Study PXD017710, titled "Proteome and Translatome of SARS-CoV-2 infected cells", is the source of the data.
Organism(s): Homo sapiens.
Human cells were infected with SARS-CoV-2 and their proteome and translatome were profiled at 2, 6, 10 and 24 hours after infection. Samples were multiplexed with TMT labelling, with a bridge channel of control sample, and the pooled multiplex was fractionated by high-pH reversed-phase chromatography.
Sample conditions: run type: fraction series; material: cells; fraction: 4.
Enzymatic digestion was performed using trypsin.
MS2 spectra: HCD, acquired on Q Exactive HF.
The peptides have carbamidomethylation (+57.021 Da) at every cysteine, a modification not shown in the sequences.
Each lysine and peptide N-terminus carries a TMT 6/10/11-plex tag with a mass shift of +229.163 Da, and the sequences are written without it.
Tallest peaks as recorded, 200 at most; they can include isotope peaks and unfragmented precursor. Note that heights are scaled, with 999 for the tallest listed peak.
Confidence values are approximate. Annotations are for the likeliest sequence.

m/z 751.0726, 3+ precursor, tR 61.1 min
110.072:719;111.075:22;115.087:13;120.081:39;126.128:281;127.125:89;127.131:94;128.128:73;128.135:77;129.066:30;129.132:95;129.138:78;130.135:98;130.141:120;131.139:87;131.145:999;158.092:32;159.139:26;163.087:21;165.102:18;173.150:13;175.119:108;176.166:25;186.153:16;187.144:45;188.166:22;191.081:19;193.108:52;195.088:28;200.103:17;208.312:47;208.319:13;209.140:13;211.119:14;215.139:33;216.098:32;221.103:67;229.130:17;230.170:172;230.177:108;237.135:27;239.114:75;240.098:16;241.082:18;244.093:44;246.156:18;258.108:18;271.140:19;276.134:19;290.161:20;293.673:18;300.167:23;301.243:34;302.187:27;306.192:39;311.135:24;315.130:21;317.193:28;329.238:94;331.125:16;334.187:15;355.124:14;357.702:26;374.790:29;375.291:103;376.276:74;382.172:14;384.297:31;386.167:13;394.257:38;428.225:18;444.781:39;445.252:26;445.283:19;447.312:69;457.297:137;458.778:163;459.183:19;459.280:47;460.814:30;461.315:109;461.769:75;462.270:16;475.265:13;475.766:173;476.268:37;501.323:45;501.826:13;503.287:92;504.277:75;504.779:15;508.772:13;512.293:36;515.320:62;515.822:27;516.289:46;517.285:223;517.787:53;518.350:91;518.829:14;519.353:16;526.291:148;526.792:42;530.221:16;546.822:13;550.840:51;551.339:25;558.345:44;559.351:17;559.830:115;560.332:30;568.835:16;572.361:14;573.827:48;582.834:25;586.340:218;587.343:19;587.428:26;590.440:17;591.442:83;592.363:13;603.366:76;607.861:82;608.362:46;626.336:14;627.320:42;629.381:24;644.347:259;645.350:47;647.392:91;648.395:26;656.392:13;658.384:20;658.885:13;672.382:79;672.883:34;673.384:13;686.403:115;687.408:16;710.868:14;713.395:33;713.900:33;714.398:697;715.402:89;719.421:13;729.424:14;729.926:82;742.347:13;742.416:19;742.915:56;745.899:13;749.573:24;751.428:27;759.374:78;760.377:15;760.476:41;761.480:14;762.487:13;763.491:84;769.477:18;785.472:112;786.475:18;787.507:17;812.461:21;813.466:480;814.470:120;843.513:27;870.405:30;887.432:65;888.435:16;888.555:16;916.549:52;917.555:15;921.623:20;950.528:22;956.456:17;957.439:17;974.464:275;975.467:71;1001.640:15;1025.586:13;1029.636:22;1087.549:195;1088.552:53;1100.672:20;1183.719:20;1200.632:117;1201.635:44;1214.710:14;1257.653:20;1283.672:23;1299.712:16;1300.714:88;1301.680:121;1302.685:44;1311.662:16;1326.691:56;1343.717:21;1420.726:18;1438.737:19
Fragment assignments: [(175.119, "y1 +R"), (246.156, "y2 +A"), (317.193, "y3 +A"), (445.252, "y4 +Q"), (516.289, "y5 +A"), (644.347, "y6 +Q"), (759.374, "y7 +D"), (887.432, "y8 +Q"), (974.464, "y9 +S"), (1087.549, "y10 +L"), (1200.632, "y11 +L"), (1301.680, "y12 +T"), (1438.737, "y13 +H"), (329.238, "b1 +V"), (457.297, "b2 +Q"), (586.340, "b3 +E"), (714.398, "b4 +Q"), (813.466, "b5 +V"), (950.528, "b6 +H"), (475.766, "b6²⁺"), (526.291, "b7²⁺ +T"), (582.834, "b8²⁺ +L"), (158.092, "y1-NH3"), (229.130, "y2-NH3"), (300.167, "y3-NH3"), (428.225, "y4-NH3"), (627.320, "y6-NH3"), (742.347, "y7-NH3"), (870.405, "y8-NH3"), (956.456, "y9-H2O"), (957.439, "y9-NH3"), (1283.672, "y12-H2O"), (1420.726, "y13-H2O"), (710.868, "y13-H2O²⁺"), (517.285, "b7-H2O²⁺"), (573.827, "b8-H2O²⁺"), (301.243, "a1"), (558.345, "a3"), (686.403, "a4"), (785.472, "a5"), (187.144, "internal TL-CO"), (200.103, "internal QA"), (209.140, "internal VH-CO"), (211.119, "internal HT-CO"), (215.139, "internal TL"), (216.098, "internal SQ"), (221.103, "internal HT-H2O"), (237.135, "internal VH"), (239.114, "internal HT"), (240.098, "internal QE-H2O"), (244.093, "internal QD"), (258.108, "internal QE"), (271.140, "internal AQA"), (315.130, "internal DQA"), (331.125, "internal SQD"), (386.167, "internal QEQ"), (459.183, "internal SQDQ"), (110.072, "H immonium"), (230.170, "intact tag"), (126.128, "reporter ion"), (127.125, "reporter ion"), (127.131, "reporter ion"), (128.128, "reporter ion"), (128.135, "reporter ion"), (129.132, "reporter ion"), (129.138, "reporter ion"), (130.135, "reporter ion"), (130.141, "reporter ion"), (131.139, "reporter ion"), (131.145, "reporter ion"), (111.075, "H immonium iso1"), (476.268, "b6²⁺ iso1"), (517.787, "b7-H2O²⁺ iso1"), (526.792, "b7²⁺ iso1"), (559.351, "a3 iso1"), (587.343, "b3 iso1"), (645.350, "y6 iso1"), (687.408, "a4 iso1"), (715.402, "b4 iso1"), (760.377, "y7 iso1"), (786.475, "a5 iso1"), (814.470, "b5 iso1"), (888.435, "y8 iso1"), (975.467, "y9 iso1"), (1088.552, "y10 iso1"), (1201.635, "y11 iso1"), (1302.685, "y12 iso1")]
Match: VQEQVHTLLSQDQAQAAR (confidence 99%)
Chemical formula: C92[13C]4H160N29[15N]O32
Source protein: Cytoskeleton-associated protein 4 (CKAP4, Q07065)
Protein positions: 506-523
Protein's organism: Homo sapiens
Precursor neutral mass: 2250.196 Da